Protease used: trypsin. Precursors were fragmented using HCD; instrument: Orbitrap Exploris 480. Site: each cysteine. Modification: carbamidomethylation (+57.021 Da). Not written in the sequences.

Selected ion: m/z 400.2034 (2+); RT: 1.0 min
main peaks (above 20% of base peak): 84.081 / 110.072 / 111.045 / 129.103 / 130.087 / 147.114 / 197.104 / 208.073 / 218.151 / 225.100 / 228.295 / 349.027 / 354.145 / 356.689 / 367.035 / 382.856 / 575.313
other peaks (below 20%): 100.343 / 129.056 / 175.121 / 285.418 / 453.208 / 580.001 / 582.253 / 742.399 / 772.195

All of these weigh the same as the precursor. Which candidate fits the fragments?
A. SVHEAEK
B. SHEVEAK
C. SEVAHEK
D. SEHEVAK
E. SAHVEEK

Option: B; peptide: SHEVEAK.

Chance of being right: 98%
Annotated peaks: imm. K-NH3 at 84.08; imm. H at 110.07; y1-H2O at 129.10; y1-NH3 at 130.09; y1 at 147.11; a2 at 197.10; y2 at 218.15; b2 at 225.10; b3 at 354.15; y6++ at 356.69; b4 at 453.21; y5 at 575.31; b5 at 582.25